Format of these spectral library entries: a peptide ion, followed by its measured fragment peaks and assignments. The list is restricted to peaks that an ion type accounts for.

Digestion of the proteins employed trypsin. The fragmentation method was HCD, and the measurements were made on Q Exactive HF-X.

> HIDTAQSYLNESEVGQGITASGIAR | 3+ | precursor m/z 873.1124
- 101.0727   93 = imm Q
- 102.0569   75 = imm E
- 110.0732   69 = imm H
- 136.0777   222 = imm Y
- 171.1156   58 = internal-GI
- 175.1215   180 = y1
- 186.0898   113 = internal-GQ
- 187.1468   801 = internal-IT-CO
- 199.0747   74 = internal-DT-H2O
- 215.1421   481 = internal-IT
- 217.0851   79 = internal-DT
- 223.1580   58 = a2
- 226.0852   58 = internal-NE-H2O
- 228.1374   85 = internal-LN
- 243.1111   75 = internal-GQG
- 244.0962   179 = internal-NE
- 246.1596   175 = y2
- 251.1533   122 = b2
- 285.1598   76 = internal-VGQ
- 357.1816   54 = internal-LNE
- 368.1788   65 = b7-H2O++
- 416.2676   172 = y4
- 449.7129   103 = b8-H2O++
- 458.7169   57 = b8++
- 503.3005   332 = y5
- 515.2607   109 = b9++
- 538.2689   103 = b5
- 572.2836   58 = b10++
- 574.3392   293 = y6
- 636.8049   416 = b11++
- 666.3298   281 = b6
- 671.3133   68 = b12-H2O++
- 671.8156   71 = b12-H2O++ isotope
- 675.3885   874 = y7
- 680.3237   47 = b12++
- 735.3463   111 = b7-H2O
- 735.8376   73 = b13-H2O++
- 736.3398   118 = b7-NH3
- 753.3622   198 = b7
- 785.8658   128 = b14-NH3++
- 788.4733   242 = y8
- 845.4920   991 = y9
- 898.4196   138 = b8-H2O
- 915.4313   174 = b17++
- 916.4283   405 = b8
- 963.4638   55 = b18-NH3++
- 973.5594   240 = y10
- 1013.5540   82 = y11-NH3
- 1022.4900   82 = b19++
- 1029.5137   407 = b9
- 1030.5743   1000 = y11
- 1129.6504   272 = y12
- 1143.5599   136 = b10
- 1258.6880   83 = y13
- 1272.6042   142 = b11
- 1345.7202   99 = y14
- 1359.6243   47 = b12
- 1488.6799   197 = b13
- 1587.7473   89 = b14
Probability correct: 99%